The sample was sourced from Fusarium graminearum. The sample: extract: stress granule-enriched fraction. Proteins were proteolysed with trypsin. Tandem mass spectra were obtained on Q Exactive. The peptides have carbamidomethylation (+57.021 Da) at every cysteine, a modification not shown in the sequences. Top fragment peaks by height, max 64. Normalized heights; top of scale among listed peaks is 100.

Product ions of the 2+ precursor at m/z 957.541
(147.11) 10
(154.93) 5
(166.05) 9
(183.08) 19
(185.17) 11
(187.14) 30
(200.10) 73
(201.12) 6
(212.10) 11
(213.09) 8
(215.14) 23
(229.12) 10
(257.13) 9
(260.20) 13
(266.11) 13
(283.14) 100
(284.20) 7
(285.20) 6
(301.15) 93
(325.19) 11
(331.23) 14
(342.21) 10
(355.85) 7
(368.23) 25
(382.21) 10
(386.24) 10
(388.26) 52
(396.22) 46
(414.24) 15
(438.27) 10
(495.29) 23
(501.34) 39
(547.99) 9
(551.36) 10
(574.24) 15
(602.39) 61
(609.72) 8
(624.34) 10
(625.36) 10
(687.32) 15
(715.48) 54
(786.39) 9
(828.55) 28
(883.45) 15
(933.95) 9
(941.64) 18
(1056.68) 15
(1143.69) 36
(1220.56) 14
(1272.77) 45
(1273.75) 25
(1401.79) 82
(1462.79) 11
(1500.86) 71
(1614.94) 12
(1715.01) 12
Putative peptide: AQTIVEESDLLLTIGALK
Conf.: high, 99%
Calculated mass: 1913.0721 Da
Explained intensity: 72%
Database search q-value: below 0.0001
Protein's organism: Gibberella zeae
Measured neutral mass: 1913.067 Da
Ions assigned: 283.14 b3-H2O, 301.15 b3, 1401.79 y13, 200.10 b2, 1500.86 y14, 602.39 y6, 715.48 y7, 388.26 y4, 396.22 b4-H2O, 501.34 y5, 1143.69 y11, 187.14 internal TI-CO, 828.55 y8, 215.14 internal TI, 495.29 b5-H2O, 183.08 b2-NH3, 941.64 y9, 1056.68 y10, 414.24 b4, 331.23 y3, 260.20 y2, 1715.01 y16, 147.11 y1, 229.12 internal VE, 624.34 b6-H2O, 201.12 internal VE-CO